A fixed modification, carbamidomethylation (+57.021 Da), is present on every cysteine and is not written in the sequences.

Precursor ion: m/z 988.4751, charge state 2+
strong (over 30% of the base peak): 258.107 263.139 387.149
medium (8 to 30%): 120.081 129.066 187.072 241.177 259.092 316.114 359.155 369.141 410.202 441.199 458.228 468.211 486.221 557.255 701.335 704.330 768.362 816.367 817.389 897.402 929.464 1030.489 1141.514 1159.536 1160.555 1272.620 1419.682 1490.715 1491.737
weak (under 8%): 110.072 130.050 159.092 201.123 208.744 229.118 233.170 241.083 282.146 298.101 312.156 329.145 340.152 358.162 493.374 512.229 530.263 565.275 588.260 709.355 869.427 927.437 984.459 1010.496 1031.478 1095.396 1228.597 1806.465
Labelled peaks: 263.139 [y2+]; 410.202 [y3+]; 701.335 [y6+]; 816.367 [y7+]; 929.464 [y8+]; 1030.489 [y9+]; 1159.536 [y10+]; 1272.620 [y11+]; 1419.682 [y12+]; 1490.715 [y13+]; 129.066 [b2+]; 258.107 [b3+]; 387.149 [b4+]; 486.221 [b5+]; 557.255 [b6+]; 704.330 [b7+]; 1141.514 [y10-H2O+]; 369.141 [b4-H2O+]; 468.211 [b5-H2O+]; 359.155 [a4+]; 187.072 [int(GE)]; 201.123 [int(EV-CO)]; 229.118 [int(EV)]; 241.083 [int(EE-H2O)]; 259.092 [int(EE)]; 298.101 [int(GEE-H2O)]; 316.114 [int(GEE)]; 358.162 [int(EEV)]; 110.072 [immonium H]; 120.081 [immonium F]
Suggested sequence: AGEEVAFLETIDHGPFPF, probability 0.99
Molecular formula: C93H130N20O28
Calculated monoisotopic mass: 1974.9363 Da
Share of listed intensity explained: 72%
Measured neutral mass: 1974.936 Da
Termini: one end was not made by the enzyme

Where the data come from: The protease used was trypsin. Recorded with HCD fragmentation (instrument: Q Exactive).